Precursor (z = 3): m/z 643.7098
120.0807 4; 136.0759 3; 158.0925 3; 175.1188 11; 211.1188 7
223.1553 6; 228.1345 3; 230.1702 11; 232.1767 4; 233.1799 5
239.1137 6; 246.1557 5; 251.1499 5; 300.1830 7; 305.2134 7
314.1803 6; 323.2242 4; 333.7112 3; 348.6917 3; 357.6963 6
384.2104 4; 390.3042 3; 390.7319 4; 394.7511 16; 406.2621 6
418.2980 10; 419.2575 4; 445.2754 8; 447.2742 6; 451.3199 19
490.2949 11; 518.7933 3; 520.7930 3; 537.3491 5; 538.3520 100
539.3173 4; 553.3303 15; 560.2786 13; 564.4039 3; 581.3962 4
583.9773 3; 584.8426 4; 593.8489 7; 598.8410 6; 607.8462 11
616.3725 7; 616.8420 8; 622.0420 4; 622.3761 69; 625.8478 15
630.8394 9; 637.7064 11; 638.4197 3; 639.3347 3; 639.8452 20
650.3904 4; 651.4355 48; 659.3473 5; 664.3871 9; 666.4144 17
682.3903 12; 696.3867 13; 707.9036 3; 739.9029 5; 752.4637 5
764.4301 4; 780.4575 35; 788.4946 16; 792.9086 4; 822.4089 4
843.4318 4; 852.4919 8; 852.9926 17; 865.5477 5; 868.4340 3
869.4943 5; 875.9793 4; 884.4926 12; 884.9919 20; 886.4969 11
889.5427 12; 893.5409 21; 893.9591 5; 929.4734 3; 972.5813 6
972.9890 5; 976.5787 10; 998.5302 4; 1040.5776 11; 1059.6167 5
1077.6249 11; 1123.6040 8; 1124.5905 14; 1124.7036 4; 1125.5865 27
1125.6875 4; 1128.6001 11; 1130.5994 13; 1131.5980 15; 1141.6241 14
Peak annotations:
451.3199 → y1
538.3520 → y2
651.4355 → y3
788.4946 → y4
394.7511 → y4²⁺
889.5427 → y5
445.2754 → y5²⁺
518.7933 → y6²⁺
406.2621 → b1
553.3303 → b2
666.4144 → b3
780.4575 → b4
893.5409 → b5
1040.5776 → b6
1141.6241 → b7
639.8452 → b8²⁺
696.3867 → b9²⁺
739.9029 → b10²⁺
972.5813 → y6-CH4SO
976.5787 → b6-CH4SO
1077.6249 → b7-CH4SO
1123.6040 → b7-H2O
1124.5905 → b7-NH3
630.8394 → b8-H2O²⁺
638.4197 → a3
752.4637 → a4
865.5477 → a5
622.3761 → precursor-CH4SO³⁺
637.7064 → precursor-H2O³⁺
211.1188 → internal TH-CO
223.1553 → internal HI-CO
228.1345 → internal IN
239.1137 → internal TH
251.1499 → internal HI
120.0807 → imm F
305.2134 → intact tag
Proposed sequence: [+304.2071]-TFINLM[+15.9949]THISK[+304.2071], almost certain, 99%
PTMs: a TMTpro tag on the N-terminus, oxidation on M6 and a TMTpro tag on K11
Elemental formula: C75[13C]14H147N17[15N]4O23S
Precursor mass error: +1.3 ppm
Share of listed intensity explained: 56%
Backbone bonds with an ion: 10 of 10
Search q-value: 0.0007
Precursor neutral mass: 1928.108 Da
Order not fixed by the main ion series: none

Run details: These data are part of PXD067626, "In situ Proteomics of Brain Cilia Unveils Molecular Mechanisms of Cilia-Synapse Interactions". Species of origin: Mus musculus. Sample conditions: extract: streptavidin-enriched biotinylated proteins; fraction: fraction 11. Proteins were subjected to digestion with trypsin. The spectra were recorded with HCD fragmentation.